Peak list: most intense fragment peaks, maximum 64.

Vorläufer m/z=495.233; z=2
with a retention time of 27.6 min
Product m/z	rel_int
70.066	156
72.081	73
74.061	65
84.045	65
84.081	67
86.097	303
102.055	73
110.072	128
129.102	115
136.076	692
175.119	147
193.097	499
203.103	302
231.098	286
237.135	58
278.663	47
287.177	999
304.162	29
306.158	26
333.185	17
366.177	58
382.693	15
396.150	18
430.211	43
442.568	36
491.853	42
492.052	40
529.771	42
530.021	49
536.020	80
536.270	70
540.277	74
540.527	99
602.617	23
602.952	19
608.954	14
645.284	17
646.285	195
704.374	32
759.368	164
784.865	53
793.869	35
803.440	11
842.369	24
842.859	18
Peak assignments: {"y3": 430.211, "y5": 646.285, "y6": 759.368, "b2": 231.098, "a1": 74.061, "a2": 203.103, "immonium E-H2O": 84.045, "immonium L/I": 86.097, "immonium E": 102.055}
Possible peptides: {"TEISEMNR[Label:13C(6)15N(4)]": "45%"}
Precursor neutral mass: 988.451 Da

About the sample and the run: Origin (species): Mus musculus. Conditions of this sample: material: nuclear extract; extract: GFP-trap immunoprecipitate. The protease used was trypsin. The peptide ions were fragmented by HCD; the mass spectrometer was Q Exactive HF-X.